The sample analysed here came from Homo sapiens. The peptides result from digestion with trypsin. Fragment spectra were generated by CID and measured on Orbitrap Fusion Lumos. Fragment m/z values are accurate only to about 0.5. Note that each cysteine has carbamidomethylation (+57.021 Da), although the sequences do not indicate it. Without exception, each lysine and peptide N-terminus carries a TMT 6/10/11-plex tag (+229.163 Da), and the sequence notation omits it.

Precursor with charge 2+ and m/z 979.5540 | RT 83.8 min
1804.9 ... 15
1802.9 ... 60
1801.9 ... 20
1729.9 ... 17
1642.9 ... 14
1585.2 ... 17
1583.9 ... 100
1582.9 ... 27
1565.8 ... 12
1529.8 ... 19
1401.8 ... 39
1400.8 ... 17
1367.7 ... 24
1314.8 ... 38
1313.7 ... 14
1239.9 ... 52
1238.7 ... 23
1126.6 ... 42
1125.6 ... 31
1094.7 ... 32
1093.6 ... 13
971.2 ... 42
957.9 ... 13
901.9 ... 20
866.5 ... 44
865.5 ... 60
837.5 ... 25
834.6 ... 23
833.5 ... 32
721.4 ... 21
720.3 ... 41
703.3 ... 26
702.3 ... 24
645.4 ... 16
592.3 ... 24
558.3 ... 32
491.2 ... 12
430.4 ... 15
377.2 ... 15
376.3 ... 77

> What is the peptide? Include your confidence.
1) SLQSGYLFIQTDK: almost certain

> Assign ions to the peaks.
376.3 [y1], 377.2 [y1 iso1], 430.4 [b2], 491.2 [y2], 558.3 [b3], 592.3 [y3], 645.4 [b4], 702.3 [b5], 703.3 [y4-NH3], 720.3 [y4], 721.4 [y4 iso1], 833.5 [y5], 837.5 [a6], 865.5 [b6], 1093.6 [y7], 1125.6 [b8], 1238.7 [b9], 1313.7 [y9], 1400.8 [y10], 1565.8 [b12-NH3], 1582.9 [b12]